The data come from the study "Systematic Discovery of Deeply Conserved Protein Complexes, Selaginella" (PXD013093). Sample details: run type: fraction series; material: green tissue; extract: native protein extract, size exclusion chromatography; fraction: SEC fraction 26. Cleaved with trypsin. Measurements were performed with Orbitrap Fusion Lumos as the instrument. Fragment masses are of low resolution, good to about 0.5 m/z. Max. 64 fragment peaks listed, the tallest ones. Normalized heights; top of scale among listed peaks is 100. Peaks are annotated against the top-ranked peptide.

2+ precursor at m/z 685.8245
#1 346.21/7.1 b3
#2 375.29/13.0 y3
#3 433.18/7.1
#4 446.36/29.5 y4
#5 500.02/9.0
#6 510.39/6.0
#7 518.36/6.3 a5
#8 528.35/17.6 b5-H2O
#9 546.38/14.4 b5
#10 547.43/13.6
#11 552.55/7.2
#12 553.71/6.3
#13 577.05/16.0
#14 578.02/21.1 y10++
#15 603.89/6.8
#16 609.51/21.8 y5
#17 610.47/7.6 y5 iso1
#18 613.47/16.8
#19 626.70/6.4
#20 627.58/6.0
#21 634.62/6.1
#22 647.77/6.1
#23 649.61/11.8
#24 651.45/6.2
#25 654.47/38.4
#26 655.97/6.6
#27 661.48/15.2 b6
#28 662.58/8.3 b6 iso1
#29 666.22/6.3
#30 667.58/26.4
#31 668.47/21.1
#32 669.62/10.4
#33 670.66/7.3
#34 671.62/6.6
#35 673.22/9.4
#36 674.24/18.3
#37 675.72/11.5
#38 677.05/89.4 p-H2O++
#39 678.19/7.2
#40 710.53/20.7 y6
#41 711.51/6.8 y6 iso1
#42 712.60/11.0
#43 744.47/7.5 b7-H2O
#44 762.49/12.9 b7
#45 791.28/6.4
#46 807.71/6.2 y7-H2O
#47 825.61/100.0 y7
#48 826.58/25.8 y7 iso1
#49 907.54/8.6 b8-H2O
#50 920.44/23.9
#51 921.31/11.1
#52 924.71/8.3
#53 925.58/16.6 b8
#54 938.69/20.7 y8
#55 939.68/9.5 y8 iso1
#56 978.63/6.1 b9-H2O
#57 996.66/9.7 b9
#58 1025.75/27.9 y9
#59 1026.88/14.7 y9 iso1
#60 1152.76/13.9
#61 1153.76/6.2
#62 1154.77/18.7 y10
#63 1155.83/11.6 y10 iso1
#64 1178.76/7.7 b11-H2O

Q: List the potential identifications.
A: SEESLDTYATVR (99%)

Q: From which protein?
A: C2 domain-containing protein (SELMODRAFT_438513, D8QWG2), residues 113 to 124.

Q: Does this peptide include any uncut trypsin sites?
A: None.

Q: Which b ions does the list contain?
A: b3, b5, b6, b7, b8 and b9.